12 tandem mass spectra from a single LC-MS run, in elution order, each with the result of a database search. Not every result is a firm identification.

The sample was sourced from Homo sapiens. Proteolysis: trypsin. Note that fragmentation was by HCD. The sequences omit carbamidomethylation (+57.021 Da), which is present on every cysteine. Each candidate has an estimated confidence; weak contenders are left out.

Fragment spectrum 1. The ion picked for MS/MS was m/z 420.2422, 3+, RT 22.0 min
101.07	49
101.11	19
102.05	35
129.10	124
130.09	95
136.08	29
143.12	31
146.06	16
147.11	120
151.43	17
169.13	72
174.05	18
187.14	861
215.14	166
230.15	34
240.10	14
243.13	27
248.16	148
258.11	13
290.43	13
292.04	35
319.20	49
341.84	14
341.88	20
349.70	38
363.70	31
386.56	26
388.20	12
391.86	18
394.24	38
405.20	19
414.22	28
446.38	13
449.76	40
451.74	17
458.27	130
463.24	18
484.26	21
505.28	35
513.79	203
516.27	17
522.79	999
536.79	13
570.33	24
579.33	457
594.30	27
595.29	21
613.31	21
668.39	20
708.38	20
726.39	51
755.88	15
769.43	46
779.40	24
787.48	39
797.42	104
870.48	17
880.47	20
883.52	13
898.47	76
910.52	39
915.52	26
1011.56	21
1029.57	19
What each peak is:
- Imm-Q, 101.07
- Imm-K, 101.11
- Imm-E, 102.05
- y1-18, 129.10
- y1-17, 130.09
- y1, 147.11
- a2, 187.14
- b2, 215.14
- y2-18, 230.15
- internal EQ-18, 240.10
- internal LE, 243.13
- y2, 248.16
- internal EQ, 258.11
- y3, 319.20
- y10(3+), 386.56
- y7(2+), 394.24
- b7(2+), 414.22
- y8-17(2+), 449.76
- y8(2+), 458.27
- internal QARQ, 484.26
- y9-18(2+), 513.79
- y9(2+), 522.79
- y10-18(2+), 570.33
- y10(2+), 579.33
- y7, 787.48
- y8, 915.52
- b9, 1011.56
Matches: {"TLEQARQLATK": "99%"}

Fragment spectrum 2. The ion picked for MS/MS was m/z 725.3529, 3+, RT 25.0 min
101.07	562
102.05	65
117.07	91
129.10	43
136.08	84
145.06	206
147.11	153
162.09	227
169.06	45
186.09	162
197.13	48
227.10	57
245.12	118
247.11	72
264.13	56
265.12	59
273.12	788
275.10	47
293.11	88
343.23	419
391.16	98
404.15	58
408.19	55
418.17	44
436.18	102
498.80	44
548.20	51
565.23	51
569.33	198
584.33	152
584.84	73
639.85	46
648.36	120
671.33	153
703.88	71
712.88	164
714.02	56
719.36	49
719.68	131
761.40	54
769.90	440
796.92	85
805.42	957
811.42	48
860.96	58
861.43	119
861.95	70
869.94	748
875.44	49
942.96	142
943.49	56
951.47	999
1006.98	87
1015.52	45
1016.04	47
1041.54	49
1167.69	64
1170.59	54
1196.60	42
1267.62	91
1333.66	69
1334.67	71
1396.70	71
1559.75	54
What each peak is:
- Imm-Q, 101.07
- Imm-E, 102.05
- a2, 117.07
- y1-18, 129.10
- Imm-Y, 136.08
- b2, 145.06
- y1, 147.11
- internal GQ, 186.09
- internal PV, 197.13
- internal PE, 227.10
- a3, 245.12
- internal YE-28, 265.12
- b3, 273.12
- internal YE-18, 275.10
- internal YE, 293.11
- y3, 343.23
- a4, 408.19
- b4-18, 418.17
- b4, 436.18
- y9(2+), 498.80
- b5-17, 548.20
- b5, 565.23
- y5, 569.33
- y11(2+), 584.33
- y12(2+), 648.36
- y13(2+), 712.88
- prec-17(3+), 719.68
- y14(2+), 769.90
- y15(2+), 805.42
- y16-17(2+), 861.43
- y16(2+), 869.94
- y17-17(2+), 942.96
- y17(2+), 951.47
- y18-17(2+), 1006.98
Matches: {"SGQYEANEQGNGRTIPEPVK": "99%"}

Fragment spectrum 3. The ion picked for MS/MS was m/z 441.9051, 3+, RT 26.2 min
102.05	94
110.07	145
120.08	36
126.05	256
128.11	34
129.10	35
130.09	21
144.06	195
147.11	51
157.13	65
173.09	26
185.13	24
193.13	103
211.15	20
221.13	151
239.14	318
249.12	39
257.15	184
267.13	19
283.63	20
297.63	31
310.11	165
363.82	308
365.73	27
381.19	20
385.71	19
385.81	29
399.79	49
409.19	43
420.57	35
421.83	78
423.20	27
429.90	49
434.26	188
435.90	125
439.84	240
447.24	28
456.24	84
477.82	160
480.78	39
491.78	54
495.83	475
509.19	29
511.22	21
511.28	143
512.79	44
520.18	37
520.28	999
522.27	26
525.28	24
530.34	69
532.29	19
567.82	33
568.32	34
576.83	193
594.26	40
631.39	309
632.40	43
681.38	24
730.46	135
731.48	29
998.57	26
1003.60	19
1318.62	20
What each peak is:
- Imm-E, 102.05
- Imm-H, 110.07
- y1-18, 129.10
- y1-17, 130.09
- a1, 144.06
- y1, 147.11
- a2, 257.15
- b2-18, 267.13
- b5(2+), 297.63
- internal GDH, 310.11
- y6(2+), 365.73
- y7(2+), 434.26
- prec-18(3+), 435.90
- y8(2+), 491.78
- y9-18(2+), 511.28
- y9(2+), 520.28
- y4, 530.34
- y10-18(2+), 567.82
- y10-18(2+) isotope, 568.32
- y10(2+), 576.83
- y5, 631.39
- y6, 730.46
Matches: {"(+42.01)-ELGDHVTNLRK": "99%"}

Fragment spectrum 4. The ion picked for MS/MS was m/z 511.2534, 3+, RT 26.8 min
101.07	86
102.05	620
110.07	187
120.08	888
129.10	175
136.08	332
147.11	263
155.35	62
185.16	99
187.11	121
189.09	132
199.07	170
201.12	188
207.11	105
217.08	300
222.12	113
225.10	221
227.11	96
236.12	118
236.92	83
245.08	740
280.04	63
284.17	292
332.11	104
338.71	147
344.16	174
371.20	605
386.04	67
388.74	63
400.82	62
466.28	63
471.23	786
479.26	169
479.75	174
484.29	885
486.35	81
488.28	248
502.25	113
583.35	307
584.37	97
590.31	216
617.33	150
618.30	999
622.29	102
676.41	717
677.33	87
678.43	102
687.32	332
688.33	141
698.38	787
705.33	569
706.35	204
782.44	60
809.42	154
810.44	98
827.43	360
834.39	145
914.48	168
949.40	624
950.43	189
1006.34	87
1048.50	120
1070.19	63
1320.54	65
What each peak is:
- Imm-Q, 101.07
- Imm-E, 102.05
- Imm-H, 110.07
- Imm-F, 120.08
- y1-18, 129.10
- y1, 147.11
- internal SE-28, 189.09
- internal SE-18, 199.07
- internal IS, 201.12
- internal SE, 217.08
- internal SH, 225.10
- b4-18(2+), 227.11
- b4(2+), 236.12
- internal ED, 245.08
- y2, 284.17
- internal SED, 332.11
- b6-18(2+), 344.16
- y3, 371.20
- y4-18, 466.28
- b4, 471.23
- y4, 484.29
- y5, 583.35
- b5, 618.30
- a6, 677.33
- b6-18, 687.32
- y6, 698.38
- b6, 705.33
- y7-18, 809.42
- y7, 827.43
- b8, 949.40
Matches: {"(+42.01)-RQGSFSEDVISHK": "99%"}

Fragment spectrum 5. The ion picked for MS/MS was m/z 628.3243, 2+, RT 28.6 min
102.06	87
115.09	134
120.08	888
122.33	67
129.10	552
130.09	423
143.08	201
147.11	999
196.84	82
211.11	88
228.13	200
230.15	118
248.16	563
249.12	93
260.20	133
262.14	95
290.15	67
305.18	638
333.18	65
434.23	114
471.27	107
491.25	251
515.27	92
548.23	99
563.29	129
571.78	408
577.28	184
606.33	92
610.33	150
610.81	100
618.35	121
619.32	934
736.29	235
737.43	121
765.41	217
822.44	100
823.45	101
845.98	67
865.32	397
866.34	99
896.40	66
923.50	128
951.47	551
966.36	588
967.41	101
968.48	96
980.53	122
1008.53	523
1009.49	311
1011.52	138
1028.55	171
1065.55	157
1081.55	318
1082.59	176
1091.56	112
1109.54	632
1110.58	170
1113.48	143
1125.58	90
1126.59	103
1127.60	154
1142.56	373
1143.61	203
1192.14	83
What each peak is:
- Imm-E, 102.06
- Imm-F, 120.08
- y1-18, 129.10
- y1-17, 130.09
- y1, 147.11
- b2-17, 211.11
- b2, 228.13
- y2-18, 230.15
- y2, 248.16
- y3, 305.18
- y4, 434.23
- b4, 471.27
- y5, 491.25
- y10(2+), 571.78
- prec-18(2+), 619.32
- b6, 765.41
- b8, 951.47
- a10, 1081.55
- b10, 1109.54
- y10, 1142.56
Matches: {"INSRFFGEGTK": "99%"}

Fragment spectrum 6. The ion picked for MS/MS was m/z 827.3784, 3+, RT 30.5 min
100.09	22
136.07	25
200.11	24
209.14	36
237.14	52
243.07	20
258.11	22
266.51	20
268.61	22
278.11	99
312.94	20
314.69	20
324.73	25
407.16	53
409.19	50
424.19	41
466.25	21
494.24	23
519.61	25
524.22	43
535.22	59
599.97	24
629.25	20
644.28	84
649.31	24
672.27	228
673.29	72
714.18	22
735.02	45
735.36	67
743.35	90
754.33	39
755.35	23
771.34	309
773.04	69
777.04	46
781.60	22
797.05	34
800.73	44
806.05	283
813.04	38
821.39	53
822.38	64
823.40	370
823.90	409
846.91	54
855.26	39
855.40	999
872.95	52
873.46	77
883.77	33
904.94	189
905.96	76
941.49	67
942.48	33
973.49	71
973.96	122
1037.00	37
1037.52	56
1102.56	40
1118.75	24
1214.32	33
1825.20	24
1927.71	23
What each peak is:
- Imm-Y, 136.07
- b2, 278.11
- b3, 407.16
- y3, 409.19
- internal EQHV, 494.24
- y4, 524.22
- b4, 535.22
- a5, 644.28
- b5, 672.27
- a6, 743.35
- b6, 771.34
- prec-64(3+), 806.05
- y16-64(2+), 823.40
- y16-64(2+) isotope, 823.90
- y16(2+), 855.40
- y17(2+), 904.94
Matches: {"YNEQHVPGSPFTARVTGDDSM(+15.99)R": "90%"}

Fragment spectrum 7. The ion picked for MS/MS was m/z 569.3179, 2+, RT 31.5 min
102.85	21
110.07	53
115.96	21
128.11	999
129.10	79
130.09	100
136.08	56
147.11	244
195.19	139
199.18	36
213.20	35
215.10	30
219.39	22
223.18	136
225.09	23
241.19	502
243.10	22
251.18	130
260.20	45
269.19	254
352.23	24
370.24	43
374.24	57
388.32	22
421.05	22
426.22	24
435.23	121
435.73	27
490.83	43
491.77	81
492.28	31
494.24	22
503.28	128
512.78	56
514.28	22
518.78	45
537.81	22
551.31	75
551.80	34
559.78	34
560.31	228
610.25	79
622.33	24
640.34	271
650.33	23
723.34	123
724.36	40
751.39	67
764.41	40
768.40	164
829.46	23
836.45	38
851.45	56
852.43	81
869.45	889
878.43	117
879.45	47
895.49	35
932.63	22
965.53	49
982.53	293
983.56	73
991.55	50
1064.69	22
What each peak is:
- Imm-H, 110.07
- a1, 128.11
- y1-18, 129.10
- y1-17, 130.09
- y1, 147.11
- a2, 241.19
- b2-18, 251.18
- y2, 260.20
- b2, 269.19
- b3-18, 352.23
- b3, 370.24
- y3, 374.24
- y7-18(2+), 426.22
- y7(2+), 435.23
- y8(2+), 491.77
- y4, 503.28
- prec-18(2+), 560.31
- y5-18, 622.33
- y5, 640.34
- y6, 768.40
- y7-18, 851.45
- y7-17, 852.43
- y7, 869.45
- b7, 878.43
- y8, 982.53
Matches: {"(+42.01)-LLTQHENIK": "99%"}

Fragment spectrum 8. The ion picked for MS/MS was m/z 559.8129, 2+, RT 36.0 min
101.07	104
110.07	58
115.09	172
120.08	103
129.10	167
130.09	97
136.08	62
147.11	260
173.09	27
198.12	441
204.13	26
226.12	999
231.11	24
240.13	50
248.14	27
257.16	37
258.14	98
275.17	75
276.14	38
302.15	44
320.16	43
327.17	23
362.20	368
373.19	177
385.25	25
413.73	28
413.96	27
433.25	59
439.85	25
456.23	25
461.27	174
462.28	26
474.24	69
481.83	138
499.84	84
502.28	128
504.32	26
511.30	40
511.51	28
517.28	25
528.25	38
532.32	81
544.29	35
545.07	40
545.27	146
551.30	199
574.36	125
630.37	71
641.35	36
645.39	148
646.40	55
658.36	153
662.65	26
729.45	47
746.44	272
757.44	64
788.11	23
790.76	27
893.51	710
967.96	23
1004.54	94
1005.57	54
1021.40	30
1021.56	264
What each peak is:
- Imm-Q, 101.07
- Imm-F, 120.08
- y1-18, 129.10
- y1-17, 130.09
- y1, 147.11
- internal TA, 173.09
- a2, 198.12
- b2, 226.12
- internal QF-28, 248.14
- y2-18, 257.16
- y2-17, 258.14
- y2, 275.17
- internal QF, 276.14
- internal FTA-18, 302.15
- internal FTA, 320.16
- y3, 362.20
- b3, 373.19
- internal TALV, 385.25
- b4-18, 456.23
- y4, 461.27
- y9-18(2+), 502.28
- b5-17, 528.25
- b5, 545.27
- prec-17(2+), 551.30
- y5, 574.36
- y6, 645.39
- b6, 658.36
- y7, 746.44
- y8, 893.51
- y9-17, 1004.54
- y9, 1021.56
Matches: {"PQFTALVSQK": "99%"}

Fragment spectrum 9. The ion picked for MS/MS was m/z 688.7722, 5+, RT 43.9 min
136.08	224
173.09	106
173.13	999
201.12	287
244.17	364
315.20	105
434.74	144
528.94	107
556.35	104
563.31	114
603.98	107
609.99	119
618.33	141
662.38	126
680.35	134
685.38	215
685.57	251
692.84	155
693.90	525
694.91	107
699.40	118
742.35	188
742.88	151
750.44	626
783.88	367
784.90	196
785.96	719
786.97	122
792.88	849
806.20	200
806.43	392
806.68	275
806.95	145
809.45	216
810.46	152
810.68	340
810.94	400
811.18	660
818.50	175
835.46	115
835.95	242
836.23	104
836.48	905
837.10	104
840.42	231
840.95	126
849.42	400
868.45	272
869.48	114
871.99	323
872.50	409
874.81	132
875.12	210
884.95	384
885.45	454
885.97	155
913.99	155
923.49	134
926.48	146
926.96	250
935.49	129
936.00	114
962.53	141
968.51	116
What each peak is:
- Imm-Y, 136.08
- internal AT, 173.09
- a2, 173.13
- b2, 201.12
- y2, 244.17
- y3, 315.20
- b15(3+), 528.94
- y5, 556.35
- prec-17(5+), 685.38
- y12(2+), 693.90
- b14(2+), 742.35
- y13(2+), 750.44
- b15-18(2+), 783.88
- y14(2+), 785.96
- b15(2+), 792.88
- y15(2+), 836.48
- b24(3+), 837.10
- b16-18(2+), 840.42
- b16(2+), 849.42
- y16(2+), 871.99
- y16(2+) isotope, 872.50
- b17(2+), 884.95
- b17(2+) isotope, 885.45
- b18-17(2+), 926.96
Matches: {"TVNESHGSVERSSLTLATAINQRGIYVIQAPK": "90%"}

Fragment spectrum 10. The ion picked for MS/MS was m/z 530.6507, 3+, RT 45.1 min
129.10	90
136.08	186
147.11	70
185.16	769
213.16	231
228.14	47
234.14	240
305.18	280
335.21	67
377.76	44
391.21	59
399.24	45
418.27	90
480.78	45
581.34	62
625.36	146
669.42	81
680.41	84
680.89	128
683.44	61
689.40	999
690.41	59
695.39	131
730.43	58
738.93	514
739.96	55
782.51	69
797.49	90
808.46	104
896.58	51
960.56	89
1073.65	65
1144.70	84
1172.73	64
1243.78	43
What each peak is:
- y1-18, 129.10
- Imm-Y, 136.08
- y1, 147.11
- a2, 185.16
- b2, 213.16
- internal VQ, 228.14
- y2, 234.14
- y3, 305.18
- b6(2+), 335.21
- y4, 418.27
- b5-17, 581.34
- y11(2+), 625.36
- y12-17(2+), 680.89
- y12(2+), 689.40
- y13(2+), 738.93
- y7, 808.46
Matches: {"LVQTRAILNYIASK": "99%"}

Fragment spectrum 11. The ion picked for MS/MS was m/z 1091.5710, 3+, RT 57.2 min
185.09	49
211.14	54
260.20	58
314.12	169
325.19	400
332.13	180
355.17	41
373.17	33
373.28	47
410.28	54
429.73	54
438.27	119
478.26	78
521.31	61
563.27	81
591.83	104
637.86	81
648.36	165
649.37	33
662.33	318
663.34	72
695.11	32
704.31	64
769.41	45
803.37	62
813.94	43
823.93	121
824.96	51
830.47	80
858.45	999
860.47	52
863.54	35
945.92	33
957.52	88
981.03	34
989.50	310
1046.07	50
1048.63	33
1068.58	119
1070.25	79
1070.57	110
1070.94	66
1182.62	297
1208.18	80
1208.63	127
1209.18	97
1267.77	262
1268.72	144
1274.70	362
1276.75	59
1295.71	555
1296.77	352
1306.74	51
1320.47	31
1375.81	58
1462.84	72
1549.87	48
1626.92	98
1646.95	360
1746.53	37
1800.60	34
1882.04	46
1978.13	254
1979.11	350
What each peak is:
- internal PS, 185.09
- internal PL, 211.14
- y2, 260.20
- internal PSM(+15.99)-18, 314.12
- internal PLN, 325.19
- internal PSM(+15.99), 332.13
- internal PSST, 373.17
- y3, 373.28
- b7(2+), 429.73
- internal PLNI, 438.27
- b8(2+), 478.26
- internal PVPLN, 521.31
- b4, 563.27
- y11(2+), 637.86
- b11(2+), 648.36
- b5, 662.33
- y15(2+), 823.93
- b7, 858.45
- y7, 863.54
- y18(2+), 989.50
- b9, 1068.58
- b10, 1182.62
- y11, 1274.70
- b11, 1295.71
Matches: {"NRYEVPVPLNIPSM(+15.99)PSSTPEGQLYDVLIK": "90%"}

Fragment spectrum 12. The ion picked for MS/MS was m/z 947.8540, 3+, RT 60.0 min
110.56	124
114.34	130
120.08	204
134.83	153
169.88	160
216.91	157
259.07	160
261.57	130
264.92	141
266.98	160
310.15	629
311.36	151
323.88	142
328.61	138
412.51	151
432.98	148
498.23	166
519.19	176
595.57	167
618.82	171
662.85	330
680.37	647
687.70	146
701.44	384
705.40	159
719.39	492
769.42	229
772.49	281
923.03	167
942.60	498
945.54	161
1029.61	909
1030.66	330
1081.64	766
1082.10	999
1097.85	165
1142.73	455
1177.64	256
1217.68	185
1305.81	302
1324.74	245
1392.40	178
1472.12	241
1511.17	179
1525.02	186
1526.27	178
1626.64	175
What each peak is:
- Imm-F, 120.08
- b3, 310.15
- b7, 680.37
- y6, 701.44
- y10, 1029.61
Matches: {"TAHISGLPPSTDFIVYLSGLAPSIRTK": "60%", "anything else": "40%"}